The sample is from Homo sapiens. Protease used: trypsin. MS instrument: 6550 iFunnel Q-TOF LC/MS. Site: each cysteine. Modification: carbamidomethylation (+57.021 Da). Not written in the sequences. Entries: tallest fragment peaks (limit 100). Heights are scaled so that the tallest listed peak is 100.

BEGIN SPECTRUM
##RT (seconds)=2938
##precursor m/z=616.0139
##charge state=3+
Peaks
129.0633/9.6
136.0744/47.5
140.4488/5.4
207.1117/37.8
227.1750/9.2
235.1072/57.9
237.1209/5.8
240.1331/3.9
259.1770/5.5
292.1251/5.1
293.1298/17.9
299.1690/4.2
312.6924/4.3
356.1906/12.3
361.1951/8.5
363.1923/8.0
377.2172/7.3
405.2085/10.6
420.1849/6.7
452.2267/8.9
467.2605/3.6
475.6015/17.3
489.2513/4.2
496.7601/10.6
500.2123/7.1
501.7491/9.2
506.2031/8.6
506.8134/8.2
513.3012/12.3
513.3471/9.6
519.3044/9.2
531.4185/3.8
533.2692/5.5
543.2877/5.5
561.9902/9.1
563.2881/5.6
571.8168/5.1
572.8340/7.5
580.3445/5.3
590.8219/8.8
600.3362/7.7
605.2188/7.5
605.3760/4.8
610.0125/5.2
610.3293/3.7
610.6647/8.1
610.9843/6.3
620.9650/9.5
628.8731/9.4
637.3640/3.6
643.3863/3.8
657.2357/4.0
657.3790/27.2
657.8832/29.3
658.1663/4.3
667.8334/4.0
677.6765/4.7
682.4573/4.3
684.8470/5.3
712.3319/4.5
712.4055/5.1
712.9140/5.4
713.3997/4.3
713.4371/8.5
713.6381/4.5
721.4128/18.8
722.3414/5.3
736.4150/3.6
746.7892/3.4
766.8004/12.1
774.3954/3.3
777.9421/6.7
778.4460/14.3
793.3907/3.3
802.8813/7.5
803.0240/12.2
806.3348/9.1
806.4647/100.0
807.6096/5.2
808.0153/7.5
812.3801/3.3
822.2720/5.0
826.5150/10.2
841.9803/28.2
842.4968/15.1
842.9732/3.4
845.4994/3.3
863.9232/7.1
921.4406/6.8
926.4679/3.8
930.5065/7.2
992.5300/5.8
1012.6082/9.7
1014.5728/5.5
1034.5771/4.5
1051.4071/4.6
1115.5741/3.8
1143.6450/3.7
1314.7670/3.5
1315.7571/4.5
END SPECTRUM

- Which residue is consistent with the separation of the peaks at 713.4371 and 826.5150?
  For a gap of 113.0779, the match is leucine or isoleucine (L/I), with residue mass 113.0841.

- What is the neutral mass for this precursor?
  The neutral mass is 1845.020 Da, from (m/z − 1.00728) × 3.

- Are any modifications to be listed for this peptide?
  No, none.

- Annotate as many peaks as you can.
  y15^2 at 806.4647, b2 at 235.1072, immonium Y at 136.0744, a2 at 207.1117, y12^2 iso1 at 657.8832, y16^2 at 841.9803, y12^2 at 657.3790, y13^2 at 721.4128, internal GLQG at 356.1906, b4 at 405.2085, y7 at 826.5150, y9 at 1012.6082, y4 at 513.3471, y11^2 at 628.8731, y6 at 713.4371, y9^2 at 506.8134, p-NH3^3 iso1 at 610.6647, a4 at 377.2172, b9 at 921.4406, y14^2 at 777.9421, b5 at 533.2692, y13-NH3^2 at 712.9140, p-H2O^3 at 610.0125, b3 at 292.1251, y13-H2O^2 at 712.4055, y5-H2O^2 at 312.6924, internal GLQ at 299.1690, b11-H2O at 1115.5741, y10 at 1143.6450, p-NH3^3 at 610.3293

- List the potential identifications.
  YAGLQGLMSVLAEIRPK
P(correct): 99%

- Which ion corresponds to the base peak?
  The peak at m/z 806.4647 is the ion y15^2, which here means the last 15 residues (GLQGLMSVLAEIRPK), charge 2+.

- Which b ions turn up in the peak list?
  b2, b3, b4, b5 and b9.

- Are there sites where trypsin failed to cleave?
  Missed sites: 0.